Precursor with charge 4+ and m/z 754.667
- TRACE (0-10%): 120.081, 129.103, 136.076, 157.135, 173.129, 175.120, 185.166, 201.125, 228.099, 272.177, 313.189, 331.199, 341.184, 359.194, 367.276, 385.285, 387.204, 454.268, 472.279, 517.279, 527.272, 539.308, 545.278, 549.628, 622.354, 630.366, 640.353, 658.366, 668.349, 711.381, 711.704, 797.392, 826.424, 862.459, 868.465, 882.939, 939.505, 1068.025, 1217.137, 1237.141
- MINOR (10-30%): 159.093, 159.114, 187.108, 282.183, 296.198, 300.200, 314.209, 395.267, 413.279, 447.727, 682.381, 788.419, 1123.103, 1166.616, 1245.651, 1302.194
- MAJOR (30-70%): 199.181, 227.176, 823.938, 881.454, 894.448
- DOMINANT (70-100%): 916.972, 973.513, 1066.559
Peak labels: 175.120 y1 +R, 539.308 y4 +HVQ, 668.349 y5 +E, 797.392 y6 +E, 894.448 y7 +P, 447.727 y7++, 682.381 y11++, 788.419 y13++ +PD, 823.938 y14++ +A, 549.628 y14+++, 881.454 y15++ +D, 916.972 y16++ +A, 973.513 y17++ +L, 1066.559 y18++ +W, 711.381 y18+++, 1123.103 y19++ +L, 1166.616 y20++ +S, 1217.137 y21++ +T, 1245.651 y22++ +G, 1302.194 y23++ +L, 868.465 y23+++, 227.176 b2 +IL, 314.209 b3 +S, 413.279 b4 +V, 1237.141 y22-NH3++, 296.198 b3-H2O, 395.267 b4-H2O, 199.181 a2, 385.285 a4, 159.114 int. SV-CO, 173.129 int. LS-CO, 187.108 int. SV, 201.125 int. LS, 359.194 int. LGTS, 387.204 int. SLW, 159.093 W immonium
Peptide call: ILSVLGTSLWLADAPDRLSIPEEHVQR (prob. 99%)
PTMs: none
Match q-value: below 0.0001
Order taken from the database: P15-D16, R17-I20, H24-Q26

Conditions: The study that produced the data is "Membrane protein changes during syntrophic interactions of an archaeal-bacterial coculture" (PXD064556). The study covers Nitratidesulfovibrio vulgaris str. Hildenborough and Methanococcus maripaludis S2. Experimental condition: material: whole cells; medium: CCMA medium, anaerobic, 37 °C; time: stationary phase. Digested with trypsin. Measured on Orbitrap Exploris 480 (HCD).